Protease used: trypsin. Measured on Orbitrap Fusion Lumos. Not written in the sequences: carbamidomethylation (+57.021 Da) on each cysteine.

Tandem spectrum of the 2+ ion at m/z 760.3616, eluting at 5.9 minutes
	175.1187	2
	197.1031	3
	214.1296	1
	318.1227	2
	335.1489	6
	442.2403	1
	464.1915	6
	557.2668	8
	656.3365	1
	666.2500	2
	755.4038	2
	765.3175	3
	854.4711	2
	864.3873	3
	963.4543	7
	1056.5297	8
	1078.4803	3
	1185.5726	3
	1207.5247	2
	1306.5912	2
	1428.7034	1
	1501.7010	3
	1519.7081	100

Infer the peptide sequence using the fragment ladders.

Precursor (2+) at m/z 760.3616: neutral mass 1518.709 Da.

Starting from water plus a proton (19.018), the y series reads from the C-terminus:
y1 175.1187: +156.1009 = R
y2 335.1489: +160.0302 = C(+57.02)
y3 464.1915: +129.0426 = E
y5 666.2500: +202.0585 = a gap, perhaps A + M, or D + S
y6 765.3175: +99.0675 = V
y7 864.3873: +99.0698 = V
y8 963.4543: +99.0670 = V
y9 1078.4803: +115.0260 = D
y10 1207.5247: +129.0444 = E
y11 1306.5912: +99.0665 = V
Intact peptide (MH+) less the final y ion: 213.12 = a gap, perhaps G + R, or N + V

b fragments, read from the N-terminus, starting with one proton (1.007):
b2 214.1296: +213.1223 = a gap, perhaps G + R, or N + V
b4 442.2403: +228.1107 = a gap, perhaps D + L/I, or E + V, or M + P
b5 557.2668: +115.0265 = D
b6 656.3365: +99.0697 = V
b7 755.4038: +99.0673 = V
b8 854.4711: +99.0673 = V
b10 1056.5297: +202.0586 = a gap, perhaps A + M, or D + S
b11 1185.5726: +129.0429 = E
From the end of the b ladder to the whole peptide (MH+, less water): 316.13 = a gap, perhaps C(+57.02) + R

What the steps support is [213.1223 Da]VEDVVV[202.0586 Da]ECR; they leave the rest open.

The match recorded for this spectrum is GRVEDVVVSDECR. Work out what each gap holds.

GR accounts for the 213.1223 gap (calc. 213.123).
SD accounts for the 202.0586 gap (calc. 202.059).
Whole peptide: calculated 1518.710 Da, measured 1518.709.

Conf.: 0.99
Ion assignments: 1519.7081: p, 557.2668: b_5, 1056.5297: b_10, 963.4543: y_8, 464.1915: y_3, 335.1489: y_2, 1185.5726: b_11, 864.3873: y_7, 1078.4803: y_9, 197.1031: b_2-NH3, 765.3175: y_6, 755.4038: b_7, 175.1187: y_1, 854.4711: b_8, 1306.5912: y_11, 666.2500: y_5, 1207.5247: y_10, 318.1227: y_2-NH3, 442.2403: b_4, 656.3365: b_6, 214.1296: b_2